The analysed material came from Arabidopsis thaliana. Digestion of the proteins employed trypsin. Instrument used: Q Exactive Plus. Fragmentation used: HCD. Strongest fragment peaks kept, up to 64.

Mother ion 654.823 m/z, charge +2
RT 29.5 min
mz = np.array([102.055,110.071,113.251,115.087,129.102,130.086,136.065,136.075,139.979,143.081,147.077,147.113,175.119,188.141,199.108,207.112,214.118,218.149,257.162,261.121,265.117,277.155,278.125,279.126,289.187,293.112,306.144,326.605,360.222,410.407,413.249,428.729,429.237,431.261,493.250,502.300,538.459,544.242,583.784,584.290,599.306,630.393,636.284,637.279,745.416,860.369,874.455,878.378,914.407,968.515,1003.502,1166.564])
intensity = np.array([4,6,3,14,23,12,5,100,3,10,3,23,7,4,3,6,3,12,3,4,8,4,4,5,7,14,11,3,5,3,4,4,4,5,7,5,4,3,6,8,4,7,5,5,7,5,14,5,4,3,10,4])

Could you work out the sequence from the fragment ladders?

At charge 2+, a precursor m/z of 654.823 gives a neutral mass of 1307.631 Da.

y ions read from the C-terminal end; the starting point is water plus a proton (19.018):
y1 147.113: +128.095 = K
y2 218.149: +71.036 = A
y3 289.187: +71.038 = A
y4 360.222: +71.035 = A
y5 431.261: +71.039 = A
y6 502.300: +71.039 = A
y7 630.393: +128.093 = K
y8 745.416: +115.023 = D
y9 874.455: +129.039 = E
y10 1003.502: +129.047 = E
y11 1166.564: +163.062 = Y
From the final y ion to the whole peptide (MH+): 142.07 = a gap consistent with A + A

b series, N-terminal end first, starting from the mass of a proton (1.007):
b2 143.081: +142.074 = a gap consistent with A + A
b3 306.144: +163.063 = Y
b ion 878.378: +572.234 = a gap (residues unknown)

Together the steps give <gap 142.074>YEEDKAAAAAK, with each open stretch written as its mass.

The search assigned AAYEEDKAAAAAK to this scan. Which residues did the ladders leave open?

AA weighs 142.074, for the gap of 142.074.
The peptide's calculated mass is 1307.636 Da.

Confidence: almost certain, 99%
Peak labels: 102.055 -> immonium E, 115.087 -> a2, 129.102 -> y1-H2O, 130.086 -> y1-NH3, 136.075 -> immonium Y, 143.081 -> b2, 147.113 -> y1, 214.118 -> int(AAA), 218.149 -> y2, 265.117 -> int(YE-CO), 289.187 -> y3, 293.112 -> int(YE), 306.144 -> b3, 360.222 -> y4, 428.729 -> y9-H2O 2+, 431.261 -> y5, 493.250 -> y10-H2O 2+, 502.300 -> y6, 583.784 -> y11 2+, 630.393 -> y7, 745.416 -> y8, 860.369 -> b8-H2O, 874.455 -> y9, 878.378 -> b8, 1003.502 -> y10, 1166.564 -> y11